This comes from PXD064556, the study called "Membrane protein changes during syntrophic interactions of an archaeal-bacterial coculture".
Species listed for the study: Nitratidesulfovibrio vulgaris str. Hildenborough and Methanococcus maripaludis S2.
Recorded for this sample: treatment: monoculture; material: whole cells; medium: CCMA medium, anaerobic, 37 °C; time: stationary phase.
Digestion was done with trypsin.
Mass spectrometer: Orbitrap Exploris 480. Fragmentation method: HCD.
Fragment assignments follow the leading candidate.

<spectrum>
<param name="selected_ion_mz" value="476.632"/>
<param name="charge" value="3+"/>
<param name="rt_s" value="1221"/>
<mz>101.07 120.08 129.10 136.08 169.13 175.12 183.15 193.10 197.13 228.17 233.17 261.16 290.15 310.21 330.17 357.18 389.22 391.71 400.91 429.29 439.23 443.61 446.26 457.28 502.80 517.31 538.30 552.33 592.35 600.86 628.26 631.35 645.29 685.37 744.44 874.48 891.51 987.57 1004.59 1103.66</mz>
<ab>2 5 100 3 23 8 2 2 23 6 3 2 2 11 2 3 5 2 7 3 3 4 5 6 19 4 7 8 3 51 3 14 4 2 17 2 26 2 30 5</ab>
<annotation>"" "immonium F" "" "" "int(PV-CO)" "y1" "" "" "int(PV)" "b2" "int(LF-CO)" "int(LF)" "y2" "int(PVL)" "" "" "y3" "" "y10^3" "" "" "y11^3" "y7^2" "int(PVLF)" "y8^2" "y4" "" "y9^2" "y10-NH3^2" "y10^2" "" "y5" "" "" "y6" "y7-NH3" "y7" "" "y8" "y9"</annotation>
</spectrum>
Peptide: VKPVLFINKVDR (firm, 99%)
Chemical formula: C67H114N18O16
Calculated mass: 1426.8660 Da
Explained intensity: 67%
Bonds covered: 11 of 11
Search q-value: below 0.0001
Taxon: Methanococcus maripaludis
Residues the ladder does not order: none